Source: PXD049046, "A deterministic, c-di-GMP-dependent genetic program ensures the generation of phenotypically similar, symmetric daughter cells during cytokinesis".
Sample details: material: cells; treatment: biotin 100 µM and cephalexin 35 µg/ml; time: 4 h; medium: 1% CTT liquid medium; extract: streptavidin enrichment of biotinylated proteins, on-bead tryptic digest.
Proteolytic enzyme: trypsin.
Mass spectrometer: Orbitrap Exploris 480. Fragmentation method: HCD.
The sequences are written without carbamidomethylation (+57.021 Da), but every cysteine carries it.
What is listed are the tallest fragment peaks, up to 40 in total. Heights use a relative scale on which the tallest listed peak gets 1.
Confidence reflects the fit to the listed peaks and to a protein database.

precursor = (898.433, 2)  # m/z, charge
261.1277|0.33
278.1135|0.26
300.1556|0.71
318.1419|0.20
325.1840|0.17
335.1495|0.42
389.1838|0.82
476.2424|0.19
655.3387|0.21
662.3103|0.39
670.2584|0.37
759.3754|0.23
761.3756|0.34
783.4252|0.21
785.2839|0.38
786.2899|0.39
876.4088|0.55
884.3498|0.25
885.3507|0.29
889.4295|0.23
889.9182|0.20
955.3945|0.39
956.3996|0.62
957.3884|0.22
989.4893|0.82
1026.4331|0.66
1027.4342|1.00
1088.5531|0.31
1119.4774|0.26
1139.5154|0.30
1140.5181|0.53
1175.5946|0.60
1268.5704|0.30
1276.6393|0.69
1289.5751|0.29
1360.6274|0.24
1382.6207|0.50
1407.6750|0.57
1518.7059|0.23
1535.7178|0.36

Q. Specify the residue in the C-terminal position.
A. Lysine, written K.

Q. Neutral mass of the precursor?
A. By the relation M = (m/z − 1.00728) × 2, M is 1794.851 Da.

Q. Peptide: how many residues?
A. 17 residues.

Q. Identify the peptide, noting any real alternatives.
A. {"M(+15.99)IQMTSVLDVADNSGAK": "99%"}

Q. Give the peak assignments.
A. 389.1838: b3, 989.4893: y10, 1276.6393: y13, 1175.5946: y12, 1407.6750: y14, 876.4088: y9, 662.3103: y7, 1535.7178: y15, 761.3756: y8, 261.1277: b2, 1088.5531: y11, 889.4295: p-H2O++, 759.3754: y15-H2O++, 1518.7059: y15-NH3, 889.9182: p-NH3++, 476.2424: y5, 325.1840: b3-CH4SO
Probable co-eluting peptide: ALDINQLAAVDGYDCR (2+), giving 300.1556: b3, 335.1495: y2, 655.3387: b6, 670.2584: y5, 785.2839: y6, 884.3498: y7, 955.3945: y8, 1026.4331: y9, 1139.5154: y10